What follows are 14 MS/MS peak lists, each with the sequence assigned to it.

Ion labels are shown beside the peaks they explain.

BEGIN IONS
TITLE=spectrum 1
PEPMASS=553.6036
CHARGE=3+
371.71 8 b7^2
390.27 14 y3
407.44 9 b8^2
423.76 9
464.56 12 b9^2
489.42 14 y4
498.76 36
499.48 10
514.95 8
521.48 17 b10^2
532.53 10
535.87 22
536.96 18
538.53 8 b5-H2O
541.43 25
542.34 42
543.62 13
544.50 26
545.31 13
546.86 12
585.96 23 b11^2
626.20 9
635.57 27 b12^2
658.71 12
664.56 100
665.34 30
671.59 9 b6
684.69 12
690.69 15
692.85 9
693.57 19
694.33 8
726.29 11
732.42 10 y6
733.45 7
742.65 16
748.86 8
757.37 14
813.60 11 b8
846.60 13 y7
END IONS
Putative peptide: KQVEADAANNEVDQK
Probability correct: 99%
Other candidates: none
Modifications: none; Molecular formula: C67H111N21O28; Intensity explained: 25%; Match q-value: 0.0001; Protein: Dynamin N-terminal domain-containing protein (SELMODRAFT_413416, D8RPD6); Order not fixed by the main ion series: K1-D6, D13-K15

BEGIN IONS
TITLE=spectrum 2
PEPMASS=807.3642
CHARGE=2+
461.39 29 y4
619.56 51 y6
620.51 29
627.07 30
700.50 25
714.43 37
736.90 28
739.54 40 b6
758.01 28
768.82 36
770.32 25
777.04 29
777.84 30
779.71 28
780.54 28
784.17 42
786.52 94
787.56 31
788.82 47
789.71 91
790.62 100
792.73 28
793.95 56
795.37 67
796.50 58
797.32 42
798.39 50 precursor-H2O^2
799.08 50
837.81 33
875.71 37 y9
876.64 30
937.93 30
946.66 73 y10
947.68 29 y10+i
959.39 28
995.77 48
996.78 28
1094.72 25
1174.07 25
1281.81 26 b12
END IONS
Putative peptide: DEEFFAANASAQASR
Probability correct: 90%
Other candidates: none
Modifications: none; Molecular formula: C68H100N20O26; Intensity explained: 20%; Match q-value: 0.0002; Order not fixed by the main ion series: D1-F5, A7-A9, S10-A11, A13-R15

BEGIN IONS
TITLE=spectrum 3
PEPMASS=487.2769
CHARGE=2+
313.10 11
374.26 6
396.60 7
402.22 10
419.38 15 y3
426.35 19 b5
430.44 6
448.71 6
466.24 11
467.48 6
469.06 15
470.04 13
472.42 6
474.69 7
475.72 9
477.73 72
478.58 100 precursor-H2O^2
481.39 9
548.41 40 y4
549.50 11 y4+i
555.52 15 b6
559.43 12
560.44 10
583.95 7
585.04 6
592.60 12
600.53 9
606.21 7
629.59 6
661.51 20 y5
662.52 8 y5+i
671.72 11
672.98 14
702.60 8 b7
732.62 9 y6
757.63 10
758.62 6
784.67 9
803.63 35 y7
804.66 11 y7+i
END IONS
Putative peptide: VAAALEFPR
Probability correct: 99%
Other candidates: none
Modifications: none; Molecular formula: C45H72N12O12; Intensity explained: 48%; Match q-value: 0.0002; Protein: Uncharacterized protein (SELMODRAFT_418095, D8S4N2); Order not fixed by the main ion series: V1-A2, P8-R9

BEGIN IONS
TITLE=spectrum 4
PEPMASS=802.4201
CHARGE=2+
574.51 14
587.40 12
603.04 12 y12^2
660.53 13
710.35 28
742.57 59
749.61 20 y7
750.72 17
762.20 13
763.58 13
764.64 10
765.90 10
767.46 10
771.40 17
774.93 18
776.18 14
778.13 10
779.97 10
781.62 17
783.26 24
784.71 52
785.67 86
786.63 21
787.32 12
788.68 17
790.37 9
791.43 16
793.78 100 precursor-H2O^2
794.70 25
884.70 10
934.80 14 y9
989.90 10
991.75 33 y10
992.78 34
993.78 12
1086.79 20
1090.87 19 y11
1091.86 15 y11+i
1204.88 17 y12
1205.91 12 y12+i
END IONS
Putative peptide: GQTINVGGKDDVTATK
Probability correct: 90%
Other candidates: none
Modifications: none; Molecular formula: C66H114N20O26; Intensity explained: 28%; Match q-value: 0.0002; Protein: Rab family GTPase (Rab11;A1b-1, D8RE14); Order not fixed by the main ion series: G1-I4, G8-K9, D10-K16

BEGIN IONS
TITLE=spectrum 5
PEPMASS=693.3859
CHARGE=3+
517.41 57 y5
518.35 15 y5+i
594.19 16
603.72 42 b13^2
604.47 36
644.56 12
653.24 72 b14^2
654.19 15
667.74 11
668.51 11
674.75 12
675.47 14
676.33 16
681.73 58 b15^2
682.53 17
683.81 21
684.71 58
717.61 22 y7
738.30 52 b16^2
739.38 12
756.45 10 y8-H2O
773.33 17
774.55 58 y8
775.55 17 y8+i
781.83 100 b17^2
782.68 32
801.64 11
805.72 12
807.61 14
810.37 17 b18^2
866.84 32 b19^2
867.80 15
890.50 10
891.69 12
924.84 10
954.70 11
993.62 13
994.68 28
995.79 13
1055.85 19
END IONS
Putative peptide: SLVSLIHQAGGAAVGLSGIDGR
Probability correct: 90%
Other candidates: none
Modifications: none; Molecular formula: C89H152N28O29; Intensity explained: 54%; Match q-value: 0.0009; Order not fixed by the main ion series: S1-A13, D20-R22

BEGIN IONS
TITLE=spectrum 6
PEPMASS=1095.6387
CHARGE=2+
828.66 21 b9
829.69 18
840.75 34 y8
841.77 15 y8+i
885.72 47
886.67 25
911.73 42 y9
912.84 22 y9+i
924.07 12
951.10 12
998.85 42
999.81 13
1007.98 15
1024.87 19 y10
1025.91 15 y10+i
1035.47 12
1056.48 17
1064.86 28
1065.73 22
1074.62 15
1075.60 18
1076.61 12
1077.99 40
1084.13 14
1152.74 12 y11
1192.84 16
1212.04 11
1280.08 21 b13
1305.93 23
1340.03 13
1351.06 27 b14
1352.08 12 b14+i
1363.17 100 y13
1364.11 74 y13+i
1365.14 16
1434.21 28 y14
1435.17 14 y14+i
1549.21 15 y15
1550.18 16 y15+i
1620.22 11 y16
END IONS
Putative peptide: MVLVGAADAPLQIAPITLLAGR
Probability correct: 90%
Other candidates: none
Modifications: none; Molecular formula: C99H172N26O27S; Intensity explained: 53%; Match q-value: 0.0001; Protein: Enoyl reductase (ER) domain-containing protein (SELMODRAFT_230239, D8QX16); Order not fixed by the main ion series: M1-A6, P10-L11, P15-R22

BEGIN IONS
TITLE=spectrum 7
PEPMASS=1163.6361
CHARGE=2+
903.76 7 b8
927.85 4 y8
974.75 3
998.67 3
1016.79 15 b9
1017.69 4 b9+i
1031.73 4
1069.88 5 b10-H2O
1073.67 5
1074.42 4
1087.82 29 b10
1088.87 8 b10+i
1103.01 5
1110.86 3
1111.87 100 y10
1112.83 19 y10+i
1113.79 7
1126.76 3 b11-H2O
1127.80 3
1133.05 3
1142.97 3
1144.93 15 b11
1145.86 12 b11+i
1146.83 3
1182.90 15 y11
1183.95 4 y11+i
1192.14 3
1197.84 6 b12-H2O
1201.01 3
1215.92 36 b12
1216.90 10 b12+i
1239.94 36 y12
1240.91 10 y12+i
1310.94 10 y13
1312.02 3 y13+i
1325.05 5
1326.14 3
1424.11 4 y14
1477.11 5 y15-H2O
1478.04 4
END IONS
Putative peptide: DDLLVYLALAGAPSPDLINLSR
Probability correct: 90%
Other candidates: none
Modifications: none; Molecular formula: C105H172N26O33; Intensity explained: 85%; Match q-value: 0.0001; Order not fixed by the main ion series: D1-A8, P13-S14, P15-R22

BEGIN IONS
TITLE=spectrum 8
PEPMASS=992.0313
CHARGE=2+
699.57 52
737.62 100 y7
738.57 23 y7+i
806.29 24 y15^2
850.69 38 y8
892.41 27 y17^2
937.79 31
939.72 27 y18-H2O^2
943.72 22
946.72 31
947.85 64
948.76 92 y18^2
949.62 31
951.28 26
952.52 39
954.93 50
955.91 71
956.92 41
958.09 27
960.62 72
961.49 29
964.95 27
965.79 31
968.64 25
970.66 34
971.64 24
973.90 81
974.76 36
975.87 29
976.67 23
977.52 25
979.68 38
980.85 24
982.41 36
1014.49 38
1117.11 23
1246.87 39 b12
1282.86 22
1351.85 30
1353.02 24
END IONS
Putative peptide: SLGDLGFSQEVIPAHVSVK
Probability correct: 90%
Other candidates: none
Modifications: none; Molecular formula: C89H143N23O28; Intensity explained: 24%; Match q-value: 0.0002; Order not fixed by the main ion series: G3-D4, L5-V11, P13-K19

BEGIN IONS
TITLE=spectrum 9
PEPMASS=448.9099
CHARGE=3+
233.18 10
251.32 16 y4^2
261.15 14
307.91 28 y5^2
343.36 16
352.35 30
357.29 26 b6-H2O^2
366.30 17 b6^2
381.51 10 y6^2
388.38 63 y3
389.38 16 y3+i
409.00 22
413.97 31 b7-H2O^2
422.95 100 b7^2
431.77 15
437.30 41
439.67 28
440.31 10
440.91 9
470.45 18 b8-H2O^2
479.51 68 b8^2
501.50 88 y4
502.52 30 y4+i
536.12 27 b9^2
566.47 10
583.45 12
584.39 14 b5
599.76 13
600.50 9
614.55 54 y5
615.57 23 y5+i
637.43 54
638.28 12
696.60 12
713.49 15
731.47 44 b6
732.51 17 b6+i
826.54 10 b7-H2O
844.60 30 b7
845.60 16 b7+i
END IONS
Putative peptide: EHTESFLLLQK
Probability correct: 99%
Other candidates: none
Modifications: none; Molecular formula: C61H97N15O19; Intensity explained: 69%; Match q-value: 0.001; Protein: ATP synthase subunit alpha (atpA, C7B2E9); Order not fixed by the main ion series: E1-S5, Q10-K11

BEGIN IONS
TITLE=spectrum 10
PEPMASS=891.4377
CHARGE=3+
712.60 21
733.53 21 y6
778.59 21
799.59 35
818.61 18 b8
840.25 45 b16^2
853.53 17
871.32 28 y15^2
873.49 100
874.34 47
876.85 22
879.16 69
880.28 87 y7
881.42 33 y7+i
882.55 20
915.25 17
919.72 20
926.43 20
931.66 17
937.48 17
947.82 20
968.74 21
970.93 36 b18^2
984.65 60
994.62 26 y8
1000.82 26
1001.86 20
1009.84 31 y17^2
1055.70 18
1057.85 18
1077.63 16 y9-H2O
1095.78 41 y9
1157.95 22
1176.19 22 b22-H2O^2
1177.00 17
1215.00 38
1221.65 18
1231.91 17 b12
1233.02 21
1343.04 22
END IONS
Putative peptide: LAATNALYNALDFAQTNFDNTVER
Probability correct: 90%
Other candidates: none
Modifications: none; Molecular formula: C117H178N32O40; Intensity explained: 36%; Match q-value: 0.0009; Order not fixed by the main ion series: L1-L7, A10-D12, F13-Q15, D19-R24

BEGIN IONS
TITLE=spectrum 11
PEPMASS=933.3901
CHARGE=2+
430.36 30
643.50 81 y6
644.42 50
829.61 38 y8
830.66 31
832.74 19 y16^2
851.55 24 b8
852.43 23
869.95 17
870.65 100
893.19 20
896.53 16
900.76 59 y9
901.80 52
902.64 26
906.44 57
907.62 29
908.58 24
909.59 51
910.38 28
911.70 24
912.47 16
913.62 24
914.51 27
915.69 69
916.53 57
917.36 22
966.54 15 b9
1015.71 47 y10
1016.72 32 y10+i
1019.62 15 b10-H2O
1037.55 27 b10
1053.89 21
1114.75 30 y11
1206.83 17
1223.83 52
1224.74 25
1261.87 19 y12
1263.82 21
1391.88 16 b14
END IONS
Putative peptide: SDGDTEM[Oxidation]VDAGEPAAQEK
Probability correct: 90%
Other candidates: none
Modifications: oxidation on M7; Molecular formula: C73H116N20O35S; Intensity explained: 31%; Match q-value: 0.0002; Protein: DEK C-terminal domain-containing protein (SELMODRAFT_438416, D8QXW2); Order not fixed by the main ion series: S1-D2, G3-E6, G11-E12, P13-A14, A15-K18

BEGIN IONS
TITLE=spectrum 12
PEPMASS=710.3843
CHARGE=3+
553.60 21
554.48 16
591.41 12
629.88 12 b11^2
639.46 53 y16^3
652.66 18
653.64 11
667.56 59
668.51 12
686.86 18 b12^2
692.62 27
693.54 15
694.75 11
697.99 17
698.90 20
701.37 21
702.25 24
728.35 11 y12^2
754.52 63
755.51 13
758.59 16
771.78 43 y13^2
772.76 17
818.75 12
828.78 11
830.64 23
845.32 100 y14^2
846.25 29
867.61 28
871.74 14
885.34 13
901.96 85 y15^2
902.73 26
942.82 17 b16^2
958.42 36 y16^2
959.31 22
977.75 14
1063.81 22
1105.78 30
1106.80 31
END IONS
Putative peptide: DVILFSKPQVMISDYFVK
Probability correct: 90%
Other candidates: none
Modifications: none; Molecular formula: C101H157N21O27S; Intensity explained: 36%; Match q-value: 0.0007; Order not fixed by the main ion series: D1-V2, K7-M11, S13-F16, V17-K18

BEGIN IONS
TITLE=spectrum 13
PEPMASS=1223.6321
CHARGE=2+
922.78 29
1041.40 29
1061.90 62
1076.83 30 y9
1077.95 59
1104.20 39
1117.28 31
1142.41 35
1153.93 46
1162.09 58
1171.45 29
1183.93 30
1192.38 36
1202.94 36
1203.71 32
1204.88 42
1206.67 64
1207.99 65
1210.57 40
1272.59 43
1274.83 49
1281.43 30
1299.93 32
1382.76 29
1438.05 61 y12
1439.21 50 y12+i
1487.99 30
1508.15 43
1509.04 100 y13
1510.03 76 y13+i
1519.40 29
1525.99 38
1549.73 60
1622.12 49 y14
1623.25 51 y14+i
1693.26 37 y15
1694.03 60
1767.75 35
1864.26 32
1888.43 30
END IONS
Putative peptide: ENGVIAGIALADM[Oxidation]VFQELDPSLK
Probability correct: 90%
Other candidates: none
Modifications: oxidation on M13; Molecular formula: C108H176N26O36S; Intensity explained: 26%; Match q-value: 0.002; Protein: Nicotinate-nucleotide pyrophosphorylase [carboxylating] (SELMODRAFT_229197, D8S6B4); Order not fixed by the main ion series: E1-I8, D12-V14, F15-K23

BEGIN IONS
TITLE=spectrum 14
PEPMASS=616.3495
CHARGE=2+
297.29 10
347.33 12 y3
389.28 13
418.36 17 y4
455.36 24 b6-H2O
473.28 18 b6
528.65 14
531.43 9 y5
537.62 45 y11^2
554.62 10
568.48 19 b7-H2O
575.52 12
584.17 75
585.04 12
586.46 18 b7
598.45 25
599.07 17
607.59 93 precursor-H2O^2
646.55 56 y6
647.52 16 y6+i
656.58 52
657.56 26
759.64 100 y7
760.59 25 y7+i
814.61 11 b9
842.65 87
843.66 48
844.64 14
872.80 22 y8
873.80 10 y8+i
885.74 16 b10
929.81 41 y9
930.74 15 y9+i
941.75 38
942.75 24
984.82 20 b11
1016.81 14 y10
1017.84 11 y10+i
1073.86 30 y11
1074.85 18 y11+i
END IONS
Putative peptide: SAGSGLLDLAVTK
Probability correct: 99%
Other candidates: none
Modifications: none; Molecular formula: C53H94N14O19; Intensity explained: 58%; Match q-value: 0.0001; Order not fixed by the main ion series: S1-A2, T12-K13

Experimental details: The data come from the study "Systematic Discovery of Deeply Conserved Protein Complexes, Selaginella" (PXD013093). This sample is of Selaginella moellendorffii origin. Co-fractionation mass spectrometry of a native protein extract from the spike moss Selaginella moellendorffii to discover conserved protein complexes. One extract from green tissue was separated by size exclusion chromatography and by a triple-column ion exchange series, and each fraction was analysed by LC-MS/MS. Protease: trypsin. Instrument = Orbitrap Fusion Lumos. MS2 resolution: low (0.5 m/z tolerance).